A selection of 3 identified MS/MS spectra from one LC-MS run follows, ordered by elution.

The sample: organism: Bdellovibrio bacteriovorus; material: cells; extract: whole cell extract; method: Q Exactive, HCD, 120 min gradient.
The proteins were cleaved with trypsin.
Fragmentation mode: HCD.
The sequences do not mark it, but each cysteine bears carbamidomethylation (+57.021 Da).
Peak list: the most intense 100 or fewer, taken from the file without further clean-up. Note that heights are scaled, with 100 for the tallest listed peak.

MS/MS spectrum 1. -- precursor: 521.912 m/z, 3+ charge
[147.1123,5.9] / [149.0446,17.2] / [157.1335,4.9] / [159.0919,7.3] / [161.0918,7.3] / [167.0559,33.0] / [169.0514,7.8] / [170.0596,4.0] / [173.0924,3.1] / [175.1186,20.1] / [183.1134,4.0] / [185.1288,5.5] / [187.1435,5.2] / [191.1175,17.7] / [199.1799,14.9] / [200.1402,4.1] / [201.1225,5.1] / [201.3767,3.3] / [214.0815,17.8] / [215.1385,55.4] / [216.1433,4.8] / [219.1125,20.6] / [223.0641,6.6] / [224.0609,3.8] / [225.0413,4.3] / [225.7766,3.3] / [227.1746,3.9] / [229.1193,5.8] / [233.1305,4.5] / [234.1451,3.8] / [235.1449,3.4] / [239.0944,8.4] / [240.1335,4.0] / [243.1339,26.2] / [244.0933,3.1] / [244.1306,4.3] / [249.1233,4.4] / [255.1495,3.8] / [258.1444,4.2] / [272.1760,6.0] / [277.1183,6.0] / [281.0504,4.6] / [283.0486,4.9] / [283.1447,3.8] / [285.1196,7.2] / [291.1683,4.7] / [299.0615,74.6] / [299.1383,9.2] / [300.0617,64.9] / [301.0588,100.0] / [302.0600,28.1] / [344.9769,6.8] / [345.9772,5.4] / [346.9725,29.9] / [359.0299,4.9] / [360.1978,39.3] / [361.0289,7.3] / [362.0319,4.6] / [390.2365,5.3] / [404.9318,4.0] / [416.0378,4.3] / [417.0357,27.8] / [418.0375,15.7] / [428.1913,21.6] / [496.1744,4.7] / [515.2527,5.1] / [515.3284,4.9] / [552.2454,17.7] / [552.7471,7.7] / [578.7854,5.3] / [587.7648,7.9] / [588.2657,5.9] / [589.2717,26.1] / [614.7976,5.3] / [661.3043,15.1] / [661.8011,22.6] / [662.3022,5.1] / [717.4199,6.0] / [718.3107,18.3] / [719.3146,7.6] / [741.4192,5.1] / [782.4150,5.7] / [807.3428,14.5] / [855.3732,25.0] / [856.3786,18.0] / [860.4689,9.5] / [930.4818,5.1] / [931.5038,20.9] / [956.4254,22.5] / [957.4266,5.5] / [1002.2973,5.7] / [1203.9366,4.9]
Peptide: LEFAFTHENN[Deamidated]GQR
Match confidence: very likely, 95%
Could also be: none
Marked peaks:
y1: 175.1186
a2: 215.1385
a2 iso1: 216.1433
b2: 243.1339
y3: 360.1978
y7++: 428.1913
y9++: 552.2454
y9++ iso1: 552.7471
y10++: 587.7648
y10++ iso1: 588.2657
y5: 589.2717
y11++: 661.3043
y11++ iso1: 661.8011
y11++ iso2: 662.3022
y6: 718.3107
y6 iso1: 719.3146
y7: 855.3732
y7 iso1: 856.3786
y8: 956.4254
y8 iso1: 957.4266

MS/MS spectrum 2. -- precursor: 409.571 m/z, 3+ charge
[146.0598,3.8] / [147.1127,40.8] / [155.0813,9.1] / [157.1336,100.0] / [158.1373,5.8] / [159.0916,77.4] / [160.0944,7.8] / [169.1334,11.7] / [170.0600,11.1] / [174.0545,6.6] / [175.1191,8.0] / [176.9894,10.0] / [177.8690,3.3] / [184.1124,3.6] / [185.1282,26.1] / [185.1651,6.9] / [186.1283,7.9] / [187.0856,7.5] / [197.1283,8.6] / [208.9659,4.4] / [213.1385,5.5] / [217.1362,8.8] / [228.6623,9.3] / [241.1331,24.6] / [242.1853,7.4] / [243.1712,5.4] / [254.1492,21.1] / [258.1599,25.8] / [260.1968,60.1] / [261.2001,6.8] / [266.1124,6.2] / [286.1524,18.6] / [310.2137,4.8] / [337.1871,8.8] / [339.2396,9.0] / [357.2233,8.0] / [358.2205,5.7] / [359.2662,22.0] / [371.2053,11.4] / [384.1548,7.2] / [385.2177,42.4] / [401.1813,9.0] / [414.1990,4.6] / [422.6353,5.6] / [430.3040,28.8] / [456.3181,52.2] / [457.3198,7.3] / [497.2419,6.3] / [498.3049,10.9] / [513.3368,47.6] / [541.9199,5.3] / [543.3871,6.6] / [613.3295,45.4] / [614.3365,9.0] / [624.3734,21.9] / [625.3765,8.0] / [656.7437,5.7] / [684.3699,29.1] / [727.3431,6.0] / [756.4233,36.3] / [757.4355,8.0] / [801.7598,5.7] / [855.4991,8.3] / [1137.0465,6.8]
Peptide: AIWVDQGPVLK with an M+1 precursor
Match confidence: near certain, 99%
Could also be: none
Marked peaks:
y1: 147.1127
int. GP: 155.0813
a2: 157.1336
a2 iso1: 158.1373
Imm-W: 159.0916
Imm-W iso1: 160.0944
int. PV-CO: 169.1334
b2: 185.1282
int. PV: 197.1283
y4++: 228.6623
y2-H2O: 242.1853
y2-NH3: 243.1712
int. GPV: 254.1492
int. WV-CO: 258.1599
y2: 260.1968
y2 iso1: 261.2001
int. WV: 286.1524
int. PVL: 310.2137
y3: 359.2662
b3: 371.2053
int. WVD: 401.1813
y4: 456.3181
y4 iso1: 457.3198
y5: 513.3368
y6-NH3: 624.3734
y6-NH3 iso1: 625.3765
y7: 756.4233
y8: 855.4991

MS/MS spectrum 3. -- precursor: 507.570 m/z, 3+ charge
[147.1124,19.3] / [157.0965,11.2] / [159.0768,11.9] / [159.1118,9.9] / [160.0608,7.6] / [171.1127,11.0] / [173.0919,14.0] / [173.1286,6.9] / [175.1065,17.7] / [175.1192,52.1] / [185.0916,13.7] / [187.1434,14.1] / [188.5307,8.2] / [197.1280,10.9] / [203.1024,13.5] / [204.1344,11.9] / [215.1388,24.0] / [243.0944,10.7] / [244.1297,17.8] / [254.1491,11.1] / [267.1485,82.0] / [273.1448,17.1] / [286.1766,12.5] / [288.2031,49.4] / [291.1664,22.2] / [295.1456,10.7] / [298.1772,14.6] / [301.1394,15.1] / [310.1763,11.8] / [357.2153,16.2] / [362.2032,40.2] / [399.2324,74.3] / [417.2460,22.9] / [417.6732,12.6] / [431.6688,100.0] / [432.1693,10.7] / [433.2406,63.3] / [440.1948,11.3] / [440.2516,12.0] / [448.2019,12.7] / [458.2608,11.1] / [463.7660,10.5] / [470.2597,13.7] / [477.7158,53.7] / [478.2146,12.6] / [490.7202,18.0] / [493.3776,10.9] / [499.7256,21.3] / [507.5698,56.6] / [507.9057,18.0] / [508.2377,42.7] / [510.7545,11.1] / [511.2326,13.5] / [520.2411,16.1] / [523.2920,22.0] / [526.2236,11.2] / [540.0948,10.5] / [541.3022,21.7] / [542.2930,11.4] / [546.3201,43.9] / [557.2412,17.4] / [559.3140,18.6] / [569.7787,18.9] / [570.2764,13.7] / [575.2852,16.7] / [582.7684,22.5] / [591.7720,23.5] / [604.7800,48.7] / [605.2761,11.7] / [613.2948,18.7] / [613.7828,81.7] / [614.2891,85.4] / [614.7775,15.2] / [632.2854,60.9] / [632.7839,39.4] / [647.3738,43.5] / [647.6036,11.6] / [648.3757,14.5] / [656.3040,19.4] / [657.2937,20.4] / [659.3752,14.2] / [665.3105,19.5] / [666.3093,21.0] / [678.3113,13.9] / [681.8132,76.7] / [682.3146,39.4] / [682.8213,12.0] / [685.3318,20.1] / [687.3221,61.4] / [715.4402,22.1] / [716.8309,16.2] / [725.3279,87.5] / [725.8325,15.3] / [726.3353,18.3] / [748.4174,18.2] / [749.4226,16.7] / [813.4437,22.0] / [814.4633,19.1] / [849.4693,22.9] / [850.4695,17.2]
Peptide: FFIDTAEIEEIR with a calcium ion in place of two protons (+37.947 Da) (unlocalised)
Match confidence: very likely, 90%
Could also be: none
Marked peaks:
y1: 175.1192
a2: 267.1485
y2: 288.2031
b2: 295.1456
y3-H2O: 399.2324
y3: 417.2460
y7-H2O++: 440.1948
y8-H2O++: 490.7202
y8++: 499.7256
parent+++: 507.5698
parent+++ iso1: 507.9057
y9++: 557.2412
y10-H2O++: 604.7800
y10-H2O++ iso1: 605.2761
y10++: 613.7828
y10++ iso1: 614.2891
y5: 659.3752
y11-H2O++: 678.3113
y11++: 687.3221